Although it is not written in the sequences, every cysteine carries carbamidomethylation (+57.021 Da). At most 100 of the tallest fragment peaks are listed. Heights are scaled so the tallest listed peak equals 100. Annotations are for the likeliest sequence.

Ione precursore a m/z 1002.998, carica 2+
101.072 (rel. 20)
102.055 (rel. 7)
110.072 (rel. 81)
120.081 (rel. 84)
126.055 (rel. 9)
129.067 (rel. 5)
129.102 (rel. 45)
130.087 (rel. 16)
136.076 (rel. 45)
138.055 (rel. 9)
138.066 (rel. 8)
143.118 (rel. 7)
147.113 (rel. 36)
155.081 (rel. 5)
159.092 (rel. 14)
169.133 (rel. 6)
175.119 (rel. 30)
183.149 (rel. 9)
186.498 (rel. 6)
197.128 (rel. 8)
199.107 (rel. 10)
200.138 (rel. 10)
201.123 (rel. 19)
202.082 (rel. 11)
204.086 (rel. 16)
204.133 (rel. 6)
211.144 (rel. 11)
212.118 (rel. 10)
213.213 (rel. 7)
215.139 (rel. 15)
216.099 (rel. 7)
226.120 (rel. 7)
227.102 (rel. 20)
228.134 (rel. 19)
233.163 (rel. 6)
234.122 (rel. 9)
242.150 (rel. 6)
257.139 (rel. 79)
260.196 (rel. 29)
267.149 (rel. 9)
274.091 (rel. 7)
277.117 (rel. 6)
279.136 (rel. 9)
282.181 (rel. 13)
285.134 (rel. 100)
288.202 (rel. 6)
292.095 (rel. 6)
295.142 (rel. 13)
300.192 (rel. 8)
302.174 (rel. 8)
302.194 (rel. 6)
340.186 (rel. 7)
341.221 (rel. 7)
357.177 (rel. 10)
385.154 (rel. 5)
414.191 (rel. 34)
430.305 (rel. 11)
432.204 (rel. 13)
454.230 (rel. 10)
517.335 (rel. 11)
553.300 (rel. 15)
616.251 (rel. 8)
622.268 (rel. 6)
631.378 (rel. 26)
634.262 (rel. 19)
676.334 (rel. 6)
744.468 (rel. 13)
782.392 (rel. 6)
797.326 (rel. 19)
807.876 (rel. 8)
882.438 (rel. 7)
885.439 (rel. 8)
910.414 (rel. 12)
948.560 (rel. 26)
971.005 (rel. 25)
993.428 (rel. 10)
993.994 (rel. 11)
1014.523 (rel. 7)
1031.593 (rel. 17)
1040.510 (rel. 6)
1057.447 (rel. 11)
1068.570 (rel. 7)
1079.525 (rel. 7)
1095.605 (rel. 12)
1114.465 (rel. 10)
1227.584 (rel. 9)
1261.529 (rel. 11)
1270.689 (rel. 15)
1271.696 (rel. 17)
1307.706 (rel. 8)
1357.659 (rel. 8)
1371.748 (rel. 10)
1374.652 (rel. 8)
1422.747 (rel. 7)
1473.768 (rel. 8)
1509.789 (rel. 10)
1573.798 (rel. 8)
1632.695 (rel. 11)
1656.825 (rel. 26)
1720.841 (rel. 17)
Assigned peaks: 147.113 [y1 +K], 260.196 [y2 +L], 430.305 [y4 +GI], 517.335 [y5 +S], 631.378 [y6 +N], 744.468 [y7 +I], 948.560 [y9 +GF], 1095.605 [y10 +M(+15.99)], 1371.748 [y12 +YL], 1573.798 [y14 +SD], 1720.841 [y15 +F], 285.134 [b2 +HF], 432.204 [b3 +F], 634.262 [b5 +SD], 797.326 [b6 +Y], 910.414 [b7 +L], 1057.447 [b8 +M(+15.99)], 1114.465 [b9 +G], 1261.529 [b10 +F], 1632.695 [b14], 129.102 [y1-H2O], 130.087 [y1-NH3], 1031.593 [y10-CH4SO], 1509.789 [y14-CH4SO], 414.191 [b3-H2O], 616.251 [b5-H2O], 622.268 [b10-H2O++], 257.139 [a2], 971.005 [prec-CH4SO++], 993.994 [prec-H2O++], 200.138 [internal-IN-CO], 202.082 [internal-NS], 228.134 [internal-IN], 267.149 [internal-FF-CO], 295.142 [internal-FF], 110.072 [immonium H], 120.081 [immonium F], 136.076 [immonium Y]
Candidate: HFFSDYLM(+15.99)GFINSGILK
How sure: 99%
Also possible: none
Bond coverage: 14 of 16; From protein: Lymphocyte antigen 6H (Ly6h, Q9WUC3); Measured neutral mass: 2003.981 Da

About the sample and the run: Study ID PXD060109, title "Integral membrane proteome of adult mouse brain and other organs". The sample derives from Mus musculus. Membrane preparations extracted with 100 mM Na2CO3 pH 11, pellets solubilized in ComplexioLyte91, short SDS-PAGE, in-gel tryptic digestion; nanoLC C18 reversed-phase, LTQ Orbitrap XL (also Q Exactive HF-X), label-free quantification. Sample conditions: genotype: wild type; material: forebrain; extract: integral membrane fraction (carbonate-extracted); time: adult. Digestion enzyme: trypsin.